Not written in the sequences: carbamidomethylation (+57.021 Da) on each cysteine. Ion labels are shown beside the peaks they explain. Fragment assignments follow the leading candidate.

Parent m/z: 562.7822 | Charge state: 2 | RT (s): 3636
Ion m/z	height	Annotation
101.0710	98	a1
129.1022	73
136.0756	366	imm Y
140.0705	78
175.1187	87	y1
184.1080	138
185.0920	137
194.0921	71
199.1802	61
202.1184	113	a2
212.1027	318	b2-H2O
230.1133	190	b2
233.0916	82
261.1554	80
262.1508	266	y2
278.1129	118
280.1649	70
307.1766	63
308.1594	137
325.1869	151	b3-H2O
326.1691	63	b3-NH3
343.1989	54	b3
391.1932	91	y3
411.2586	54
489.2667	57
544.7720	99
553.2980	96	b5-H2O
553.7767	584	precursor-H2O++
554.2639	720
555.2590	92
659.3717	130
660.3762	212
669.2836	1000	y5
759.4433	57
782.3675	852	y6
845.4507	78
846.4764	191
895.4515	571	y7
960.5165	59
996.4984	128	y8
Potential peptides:
1. QTIIDYESR [0.99]
Molecular formula: C48H77N13O18; Calculated mass: 1123.5510 Da; Share of listed intensity explained: 64%; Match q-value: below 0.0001; Residues the ladder does not order: D5-Y6

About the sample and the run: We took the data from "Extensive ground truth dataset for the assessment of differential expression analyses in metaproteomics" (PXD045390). The sample was digested using trypsin. The peptide ions were fragmented by HCD; the mass spectrometer was Orbitrap Exploris 480.